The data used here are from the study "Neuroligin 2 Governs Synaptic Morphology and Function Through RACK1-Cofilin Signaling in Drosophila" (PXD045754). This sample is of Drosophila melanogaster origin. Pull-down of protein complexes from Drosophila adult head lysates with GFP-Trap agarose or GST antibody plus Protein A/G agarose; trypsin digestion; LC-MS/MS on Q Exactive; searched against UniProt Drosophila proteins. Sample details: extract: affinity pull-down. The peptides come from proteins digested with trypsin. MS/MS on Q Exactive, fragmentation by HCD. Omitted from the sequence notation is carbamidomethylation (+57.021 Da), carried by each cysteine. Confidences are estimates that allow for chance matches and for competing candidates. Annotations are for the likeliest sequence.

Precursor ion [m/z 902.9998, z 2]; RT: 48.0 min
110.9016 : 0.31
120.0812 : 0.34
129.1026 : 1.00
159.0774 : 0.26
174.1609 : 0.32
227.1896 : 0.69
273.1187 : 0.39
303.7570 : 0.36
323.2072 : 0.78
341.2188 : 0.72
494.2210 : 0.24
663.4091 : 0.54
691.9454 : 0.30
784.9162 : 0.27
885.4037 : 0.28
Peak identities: 120.08 is imm(F), 129.10 is y1-H2O+, 159.08 is b2+, 273.12 is b3+, 323.21 is y3-H2O+, 341.22 is y3+, 663.41 is y6+
Suggested sequence: SANLPGFSPALSPPKPPK
Assignment confidence: 60%
Other candidates: something unlisted (40%)